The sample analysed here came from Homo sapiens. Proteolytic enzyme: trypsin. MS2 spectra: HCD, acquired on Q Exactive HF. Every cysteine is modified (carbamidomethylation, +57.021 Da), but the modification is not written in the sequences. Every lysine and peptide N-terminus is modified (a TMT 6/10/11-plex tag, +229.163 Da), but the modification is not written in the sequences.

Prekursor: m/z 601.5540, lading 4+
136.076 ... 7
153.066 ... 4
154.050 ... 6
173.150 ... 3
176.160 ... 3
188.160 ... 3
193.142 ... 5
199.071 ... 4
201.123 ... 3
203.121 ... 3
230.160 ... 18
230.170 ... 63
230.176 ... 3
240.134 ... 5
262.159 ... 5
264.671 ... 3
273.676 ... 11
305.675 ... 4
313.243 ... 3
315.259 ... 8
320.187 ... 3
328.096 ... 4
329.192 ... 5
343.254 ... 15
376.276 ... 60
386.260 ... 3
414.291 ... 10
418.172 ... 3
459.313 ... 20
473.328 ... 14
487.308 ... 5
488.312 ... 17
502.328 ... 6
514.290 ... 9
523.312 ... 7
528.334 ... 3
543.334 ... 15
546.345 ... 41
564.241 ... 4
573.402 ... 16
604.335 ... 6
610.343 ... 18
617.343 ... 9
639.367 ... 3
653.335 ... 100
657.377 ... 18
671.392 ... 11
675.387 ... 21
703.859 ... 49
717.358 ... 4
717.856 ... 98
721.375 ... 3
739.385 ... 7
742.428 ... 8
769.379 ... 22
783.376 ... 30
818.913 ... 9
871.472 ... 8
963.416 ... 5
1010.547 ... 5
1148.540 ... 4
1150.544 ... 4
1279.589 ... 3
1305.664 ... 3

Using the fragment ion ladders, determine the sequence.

The precursor, m/z 601.5540 with charge state 4+, has neutral mass 2402.187 Da.

y ions: C-terminus first, starting mass water plus a proton (19.018):
y1 376.276: +357.258 = K(+229.16)
y2 523.312: +147.036 = M(+15.99)
y3 610.343: +87.031 = S
y4 739.385: +129.042 = E
Whole peptide (MH+) minus the last y ion: 1663.81 = an open gap

With a proton (1.007) as the starting point, the b ladder from the N-terminus reads:
b1 343.254: +342.247 = L/I with the terminal +229.16
b2 414.291: +71.037 = A
b3 543.334: +129.043 = E
b4 671.392: +128.058 = Q
b5 742.428: +71.036 = A
b6 871.472: +129.044 = E
b? 1305.664: +434.192 = an open gap

Across the two ladders, b 1305.664 to the complement of y 739.385: 359.15 = an open gap

Partial sequence: LAEQAE<434.192><359.15>ESM(ox)K. L = Leu or Ile.

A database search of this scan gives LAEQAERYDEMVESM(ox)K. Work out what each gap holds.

RYD accounts for the 434.192 gap (calc. 434.191).
EMV accounts for the 359.15 gap (calc. 359.151).
The whole peptide comes to 2402.186 Da, against 2402.187 measured.

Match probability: 0.99
Assigned peaks:
- b9++, 653.34
- b10++, 717.86
- cleaved tag, 230.17
- y1, 376.28
- y3-CH4SO, 546.35
- b11++, 783.38
- y4-CH4SO, 675.39
- y2-CH4SO, 459.31
- y2-CH4SO++, 230.16
- y3, 610.34
- b1, 343.25
- b3, 543.33
- b4, 671.39
- y3-CH4SO++, 273.68
- b2, 414.29
- b7++, 514.29
- b5, 742.43
- a1, 315.26
- b6, 871.47
- Imm-Y, 136.08
- y2, 523.31
- y4, 739.39
- b7-NH3, 1010.55
- y2++, 262.16
- y3++, 305.68
- ERYD internal, 564.24
- y4-H2O, 721.38
- b9, 1305.66